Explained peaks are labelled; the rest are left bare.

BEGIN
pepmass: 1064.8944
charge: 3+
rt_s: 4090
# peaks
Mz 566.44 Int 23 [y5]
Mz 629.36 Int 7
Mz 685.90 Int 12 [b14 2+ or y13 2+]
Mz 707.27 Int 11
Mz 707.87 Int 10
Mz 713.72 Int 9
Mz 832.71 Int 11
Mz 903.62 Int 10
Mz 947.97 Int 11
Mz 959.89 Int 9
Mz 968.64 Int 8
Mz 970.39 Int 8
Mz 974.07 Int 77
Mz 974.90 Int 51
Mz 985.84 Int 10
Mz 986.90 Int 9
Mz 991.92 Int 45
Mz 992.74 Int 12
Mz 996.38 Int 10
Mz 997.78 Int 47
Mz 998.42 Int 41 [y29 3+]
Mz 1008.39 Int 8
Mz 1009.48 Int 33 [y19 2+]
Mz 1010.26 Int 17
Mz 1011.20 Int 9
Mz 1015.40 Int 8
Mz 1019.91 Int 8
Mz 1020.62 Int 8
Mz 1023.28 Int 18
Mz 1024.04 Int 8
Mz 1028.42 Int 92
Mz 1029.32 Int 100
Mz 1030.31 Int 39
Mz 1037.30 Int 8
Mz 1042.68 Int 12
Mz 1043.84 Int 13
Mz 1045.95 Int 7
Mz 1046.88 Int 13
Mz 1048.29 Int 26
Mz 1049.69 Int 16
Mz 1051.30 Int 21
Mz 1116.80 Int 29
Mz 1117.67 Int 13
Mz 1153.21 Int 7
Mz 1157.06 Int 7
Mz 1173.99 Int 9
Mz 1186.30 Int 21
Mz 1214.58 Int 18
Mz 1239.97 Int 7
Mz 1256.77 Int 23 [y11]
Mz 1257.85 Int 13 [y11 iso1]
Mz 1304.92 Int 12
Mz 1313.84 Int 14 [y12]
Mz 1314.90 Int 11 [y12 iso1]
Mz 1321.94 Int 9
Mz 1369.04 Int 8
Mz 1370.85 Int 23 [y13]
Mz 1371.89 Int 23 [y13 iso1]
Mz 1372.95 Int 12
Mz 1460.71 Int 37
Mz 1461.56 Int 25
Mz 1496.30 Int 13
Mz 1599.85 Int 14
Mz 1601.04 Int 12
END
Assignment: TVAPSTCSKPTCPPPELLGGPSVFIFPPKPK (prob. 0.80)
Neutral mass: 3191.661 Da

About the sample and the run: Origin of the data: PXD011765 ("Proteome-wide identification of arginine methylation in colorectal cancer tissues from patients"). The origin of the sample is Homo sapiens. Recorded for this sample: material: colon tumour tissue, pooled from 10 patients; clinical group: colorectal cancer stage II and III. For digestion, trypsin was used. Note that the data were acquired on LTQ Orbitrap Velos with CID fragmentation. Fragments were measured at unit resolution, so match them within 0.5 m/z.